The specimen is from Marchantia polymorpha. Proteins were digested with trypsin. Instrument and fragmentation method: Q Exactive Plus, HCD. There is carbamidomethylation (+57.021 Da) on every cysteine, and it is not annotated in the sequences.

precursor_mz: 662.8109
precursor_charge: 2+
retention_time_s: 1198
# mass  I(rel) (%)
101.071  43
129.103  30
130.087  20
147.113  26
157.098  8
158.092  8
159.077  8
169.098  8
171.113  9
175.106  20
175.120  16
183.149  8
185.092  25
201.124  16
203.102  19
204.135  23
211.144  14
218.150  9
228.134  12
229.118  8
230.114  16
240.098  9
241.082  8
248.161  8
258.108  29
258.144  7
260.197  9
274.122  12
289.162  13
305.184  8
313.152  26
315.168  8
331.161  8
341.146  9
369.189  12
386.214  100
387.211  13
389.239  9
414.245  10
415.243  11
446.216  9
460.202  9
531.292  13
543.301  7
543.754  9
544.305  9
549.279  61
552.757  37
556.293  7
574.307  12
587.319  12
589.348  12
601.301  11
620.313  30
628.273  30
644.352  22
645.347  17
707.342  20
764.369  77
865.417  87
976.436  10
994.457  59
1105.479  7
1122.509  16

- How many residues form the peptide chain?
  It has 13 residues.

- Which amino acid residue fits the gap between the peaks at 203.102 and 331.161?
  Observed difference: 128.059. Matching residue: glutamine (Q). Residue mass: 128.059.

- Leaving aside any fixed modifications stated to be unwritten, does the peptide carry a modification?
  No modifications to list.

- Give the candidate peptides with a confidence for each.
  TTQETGSAYPGGR (99%)

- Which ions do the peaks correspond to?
  175.120 -> y1 +R, 289.162 -> y3 +GG, 386.214 -> y4 +P, 549.279 -> y5 +Y, 620.313 -> y6 +A, 707.342 -> y7 +S, 764.369 -> y8 +G, 865.417 -> y9 +T, 994.457 -> y10 +E, 1122.509 -> y11 +Q, 203.102 -> b2 +TT, 331.161 -> b3 +Q, 460.202 -> b4 +E, 158.092 -> y1-NH3, 369.189 -> y4-NH3, 976.436 -> y10-H2O, 1105.479 -> y11-NH3, 552.757 -> y11-H2O²⁺, 185.092 -> b2-H2O, 313.152 -> b3-H2O, 175.106 -> a2, 159.077 -> int. TG, 230.114 -> int. TQ, 240.098 -> int. QE-H2O, 258.108 -> int. QE, 101.071 -> imm(Q)

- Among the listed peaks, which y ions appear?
  y1, y3, y4, y5, y6, y7, y8, y9, y10 and y11.